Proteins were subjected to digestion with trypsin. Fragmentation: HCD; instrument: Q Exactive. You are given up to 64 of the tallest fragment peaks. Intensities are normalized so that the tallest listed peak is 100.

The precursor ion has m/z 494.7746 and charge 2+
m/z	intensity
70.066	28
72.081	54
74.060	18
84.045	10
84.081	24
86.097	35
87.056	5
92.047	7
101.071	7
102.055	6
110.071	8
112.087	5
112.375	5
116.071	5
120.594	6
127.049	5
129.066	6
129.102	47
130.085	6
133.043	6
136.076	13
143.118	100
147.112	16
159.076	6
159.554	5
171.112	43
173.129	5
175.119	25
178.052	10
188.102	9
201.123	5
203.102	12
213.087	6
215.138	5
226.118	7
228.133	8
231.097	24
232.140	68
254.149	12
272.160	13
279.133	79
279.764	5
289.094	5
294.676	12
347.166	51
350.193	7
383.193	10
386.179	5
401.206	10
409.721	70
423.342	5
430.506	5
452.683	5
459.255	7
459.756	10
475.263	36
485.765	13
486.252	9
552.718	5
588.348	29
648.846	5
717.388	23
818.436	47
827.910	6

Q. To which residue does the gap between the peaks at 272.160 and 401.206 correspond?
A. The step is 129.046; glutamate (E) has residue mass 129.043 and matches it.

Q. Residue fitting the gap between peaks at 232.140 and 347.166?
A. With a residue mass of 115.027, asparagine (N) with deamidation matches the gap of 115.026.

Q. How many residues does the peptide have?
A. Its length is 9 residues.

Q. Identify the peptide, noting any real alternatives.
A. AVTEIKN[+0.9840]GR - 99%

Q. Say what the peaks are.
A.
72.081: imm(V)
74.060: imm(T)
84.045: imm(E-H2O)
84.081: imm(K-NH3)
86.097: imm(L/I)
102.055: imm(E)
112.087: imm(R-NH3)
143.118: a2
171.112: b2
173.129: internal VT-CO
175.119: y1
201.123: internal VT
203.102: internal TE-CO
213.087: internal TE-H2O
231.097: internal TE
232.140: y2
254.149: b3-H2O
272.160: b3
294.676: y5^2
347.166: y3
350.193: y6-H2O^2
383.193: b4-H2O
401.206: b4
409.721: y7^2
459.255: y8^2
475.263: y4
485.765: precursor-H2O^2
486.252: internal EIKN[+0.9840]
588.348: y5
717.388: y6
818.436: y7

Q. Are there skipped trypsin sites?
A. No cut occurred after K6, so the count is 1.